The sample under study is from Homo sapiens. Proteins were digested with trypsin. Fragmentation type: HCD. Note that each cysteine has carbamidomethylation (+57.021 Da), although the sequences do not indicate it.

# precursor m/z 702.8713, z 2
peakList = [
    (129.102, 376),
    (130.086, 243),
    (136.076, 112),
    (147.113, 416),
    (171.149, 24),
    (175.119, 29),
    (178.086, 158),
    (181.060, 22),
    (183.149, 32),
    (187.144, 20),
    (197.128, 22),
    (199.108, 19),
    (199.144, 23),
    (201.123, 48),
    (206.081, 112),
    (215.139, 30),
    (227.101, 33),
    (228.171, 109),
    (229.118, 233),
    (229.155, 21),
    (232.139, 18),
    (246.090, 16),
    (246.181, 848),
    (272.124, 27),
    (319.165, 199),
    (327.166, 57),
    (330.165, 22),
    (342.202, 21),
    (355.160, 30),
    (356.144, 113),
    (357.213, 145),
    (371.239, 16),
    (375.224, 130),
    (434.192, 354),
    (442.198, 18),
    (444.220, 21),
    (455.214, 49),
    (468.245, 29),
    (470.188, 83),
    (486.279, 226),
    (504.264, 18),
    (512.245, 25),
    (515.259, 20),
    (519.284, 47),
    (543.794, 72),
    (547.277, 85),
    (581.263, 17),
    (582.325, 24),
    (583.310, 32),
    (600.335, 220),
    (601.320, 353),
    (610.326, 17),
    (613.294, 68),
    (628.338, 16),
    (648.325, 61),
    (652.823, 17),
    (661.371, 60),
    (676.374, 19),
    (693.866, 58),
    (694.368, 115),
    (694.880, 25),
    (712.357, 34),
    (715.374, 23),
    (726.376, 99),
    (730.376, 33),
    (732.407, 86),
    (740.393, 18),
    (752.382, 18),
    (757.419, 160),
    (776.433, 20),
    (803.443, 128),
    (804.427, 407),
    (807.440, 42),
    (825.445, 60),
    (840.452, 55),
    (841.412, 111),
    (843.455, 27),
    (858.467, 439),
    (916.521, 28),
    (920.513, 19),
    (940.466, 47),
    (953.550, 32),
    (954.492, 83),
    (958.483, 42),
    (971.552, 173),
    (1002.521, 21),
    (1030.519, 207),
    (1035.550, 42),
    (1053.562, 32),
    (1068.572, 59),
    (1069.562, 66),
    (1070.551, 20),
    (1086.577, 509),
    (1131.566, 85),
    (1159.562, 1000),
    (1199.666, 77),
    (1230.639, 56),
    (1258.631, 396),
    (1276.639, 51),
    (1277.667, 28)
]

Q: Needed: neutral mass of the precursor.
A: The value is 1403.728 Da, the product of (m/z − 1.00728) and 2.

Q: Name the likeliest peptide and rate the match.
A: (+42.01)-YIDITRPEEVK (prob. 99%)

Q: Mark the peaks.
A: 129.102 y1-H2O | 130.086 y1-NH3 | 136.076 imm Y | 147.113 y1 | 178.086 a1 | 187.144 int(IT-CO) | 197.128 int(IT-H2O) | 199.108 int(PE-CO) | 201.123 int(ID-CO) | 206.081 b1 | 215.139 int(IT) | 227.101 int(PE) | 228.171 y2-H2O | 229.118 int(ID) | 229.155 y2-NH3 | 246.181 y2 | 319.165 b2 | 330.165 int(DIT) | 342.202 int(IDI) | 356.144 int(PEE) | 357.213 y3-H2O | 371.239 int(ITR) | 375.224 y3 | 434.192 b3 | 455.214 int(PEEV) | 486.279 y8^2 | 504.264 y4 | 512.245 int(RPEE) | 519.284 a4 | 543.794 y9^2 | 547.277 b4 | 583.310 y5-H2O | 600.335 y10^2 | 601.320 y5 | 648.325 b5 | 693.866 p-H2O^2 | 740.393 y6-NH3 | 757.419 y6 | 776.433 a6 | 804.427 b6 | 840.452 y7-H2O | 858.467 y7 | 971.552 y8 | 1002.521 a8 | 1030.519 b8 | 1068.572 y9-H2O | 1086.577 y9 | 1131.566 a9 | 1159.562 b9 | 1199.666 y10 | 1230.639 a10 | 1258.631 b10

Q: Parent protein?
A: Reticulon-1 (RTN1, Q16799), residues 196 to 206.